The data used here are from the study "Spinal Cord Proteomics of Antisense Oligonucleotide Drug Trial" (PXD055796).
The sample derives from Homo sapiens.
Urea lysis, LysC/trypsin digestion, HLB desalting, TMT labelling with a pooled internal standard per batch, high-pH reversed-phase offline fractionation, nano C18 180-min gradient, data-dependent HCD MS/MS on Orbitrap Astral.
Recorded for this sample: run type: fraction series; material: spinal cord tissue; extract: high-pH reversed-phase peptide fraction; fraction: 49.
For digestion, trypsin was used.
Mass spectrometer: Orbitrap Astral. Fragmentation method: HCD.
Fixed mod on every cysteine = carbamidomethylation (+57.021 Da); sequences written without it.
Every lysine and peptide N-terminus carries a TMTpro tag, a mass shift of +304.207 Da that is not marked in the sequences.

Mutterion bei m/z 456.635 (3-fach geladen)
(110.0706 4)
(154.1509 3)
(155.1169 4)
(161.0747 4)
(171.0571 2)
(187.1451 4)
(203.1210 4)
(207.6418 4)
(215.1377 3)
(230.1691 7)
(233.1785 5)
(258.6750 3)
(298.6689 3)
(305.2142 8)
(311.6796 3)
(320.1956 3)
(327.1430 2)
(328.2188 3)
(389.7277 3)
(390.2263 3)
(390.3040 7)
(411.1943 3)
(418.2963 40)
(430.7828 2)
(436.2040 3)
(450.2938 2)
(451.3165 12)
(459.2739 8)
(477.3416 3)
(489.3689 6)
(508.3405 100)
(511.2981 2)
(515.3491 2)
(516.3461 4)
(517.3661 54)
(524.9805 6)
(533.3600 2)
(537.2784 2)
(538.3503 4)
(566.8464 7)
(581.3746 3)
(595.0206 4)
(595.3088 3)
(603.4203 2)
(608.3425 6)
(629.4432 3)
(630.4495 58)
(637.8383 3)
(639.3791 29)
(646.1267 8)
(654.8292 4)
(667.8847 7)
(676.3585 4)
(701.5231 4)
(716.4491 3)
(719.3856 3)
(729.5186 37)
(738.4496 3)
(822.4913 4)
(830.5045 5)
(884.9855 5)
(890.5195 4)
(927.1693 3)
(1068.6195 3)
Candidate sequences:
#1 LVIVMGK [99%]
Theoretical neutral mass: 1366.8867 Da; Backbone bonds with an ion: 6 of 6; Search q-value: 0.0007; Protein match: Isoform IIb of Profilin-2 (PFN2, P35080-2); Protein positions: 110-116; Protein's organism: Homo sapiens
Matched peaks: 305.2142 is cleaved tag, 311.6796 is y3-NH3^2+, 320.1956 is y3^2+, 390.3040 is a1, 418.2963 is b1, 451.3165 is y1, 489.3689 is a2, 508.3405 is y2, 517.3661 is b2, 630.4495 is b3, 639.3791 is y3, 701.5231 is a4, 729.5186 is b4, 738.4496 is y4